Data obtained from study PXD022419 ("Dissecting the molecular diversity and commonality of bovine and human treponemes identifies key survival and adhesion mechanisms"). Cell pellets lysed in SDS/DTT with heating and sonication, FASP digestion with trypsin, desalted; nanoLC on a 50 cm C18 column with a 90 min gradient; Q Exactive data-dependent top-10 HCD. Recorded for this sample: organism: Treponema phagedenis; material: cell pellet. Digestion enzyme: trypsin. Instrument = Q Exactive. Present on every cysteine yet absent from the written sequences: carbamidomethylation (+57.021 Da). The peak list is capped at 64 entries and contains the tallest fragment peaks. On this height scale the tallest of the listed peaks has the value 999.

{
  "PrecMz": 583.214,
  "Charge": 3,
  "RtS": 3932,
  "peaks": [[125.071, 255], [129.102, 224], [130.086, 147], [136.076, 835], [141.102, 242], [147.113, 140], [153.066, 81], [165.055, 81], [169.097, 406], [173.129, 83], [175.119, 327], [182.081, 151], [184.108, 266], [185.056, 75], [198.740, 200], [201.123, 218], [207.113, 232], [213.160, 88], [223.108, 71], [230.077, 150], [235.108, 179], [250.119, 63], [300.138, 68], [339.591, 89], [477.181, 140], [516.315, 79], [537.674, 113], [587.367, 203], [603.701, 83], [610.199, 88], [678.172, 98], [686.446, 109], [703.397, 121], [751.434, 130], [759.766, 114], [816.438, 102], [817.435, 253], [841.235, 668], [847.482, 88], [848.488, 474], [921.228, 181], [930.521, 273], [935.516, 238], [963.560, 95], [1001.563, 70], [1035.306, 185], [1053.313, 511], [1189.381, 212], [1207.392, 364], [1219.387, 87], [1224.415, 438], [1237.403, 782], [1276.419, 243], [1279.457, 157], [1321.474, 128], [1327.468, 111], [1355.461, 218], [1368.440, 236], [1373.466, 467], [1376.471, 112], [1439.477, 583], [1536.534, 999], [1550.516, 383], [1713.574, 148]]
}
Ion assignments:
- 182.081: y1
- 1053.313: y10
- 1237.403: y12
- 1368.440: y13
- 1439.477: y14
- 1536.534: y15
- 1321.474: b13
- 1035.306: y10-H2O
- 1219.387: y12-H2O
- 184.108: a2
- 300.138: int PAM
- 136.076: immonium Y
Candidates:
* NPPAMPSPDMGGMGGMY + a calcium ion in place of two protons (+37.947 Da) (site open) [low]
Observed mass: 1746.620 Da